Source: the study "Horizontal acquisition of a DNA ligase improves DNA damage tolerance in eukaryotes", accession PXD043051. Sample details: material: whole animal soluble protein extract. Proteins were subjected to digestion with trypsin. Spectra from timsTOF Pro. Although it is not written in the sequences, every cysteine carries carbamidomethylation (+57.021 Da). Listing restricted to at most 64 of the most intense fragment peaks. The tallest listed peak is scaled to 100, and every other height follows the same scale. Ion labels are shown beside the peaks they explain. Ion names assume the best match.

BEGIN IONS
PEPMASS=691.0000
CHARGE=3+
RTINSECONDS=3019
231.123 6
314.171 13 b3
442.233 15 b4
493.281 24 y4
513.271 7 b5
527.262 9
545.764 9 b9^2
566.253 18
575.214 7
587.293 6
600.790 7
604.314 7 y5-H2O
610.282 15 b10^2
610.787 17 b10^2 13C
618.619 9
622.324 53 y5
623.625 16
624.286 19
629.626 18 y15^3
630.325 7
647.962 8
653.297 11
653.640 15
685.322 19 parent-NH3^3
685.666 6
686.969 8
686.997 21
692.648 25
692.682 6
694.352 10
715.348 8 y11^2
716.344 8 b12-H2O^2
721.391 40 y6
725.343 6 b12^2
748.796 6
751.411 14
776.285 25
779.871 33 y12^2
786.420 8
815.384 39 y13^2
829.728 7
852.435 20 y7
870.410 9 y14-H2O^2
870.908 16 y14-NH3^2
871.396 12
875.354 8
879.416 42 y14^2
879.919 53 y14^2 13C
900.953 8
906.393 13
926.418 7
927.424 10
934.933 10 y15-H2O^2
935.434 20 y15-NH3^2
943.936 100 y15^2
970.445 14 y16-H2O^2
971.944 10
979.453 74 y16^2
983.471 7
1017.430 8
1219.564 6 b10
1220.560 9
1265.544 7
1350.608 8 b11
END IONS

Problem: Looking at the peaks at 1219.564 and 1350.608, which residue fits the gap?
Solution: The gap is 131.044, which matches methionine (M), residue mass 131.040.

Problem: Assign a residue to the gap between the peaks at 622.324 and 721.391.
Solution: The peaks are 99.067 apart, matching valine (V) with residue mass 99.068.

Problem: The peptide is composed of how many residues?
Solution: 17 residues in total.

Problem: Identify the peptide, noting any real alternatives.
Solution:
  LAEQAERYEEMVESMKK, 99%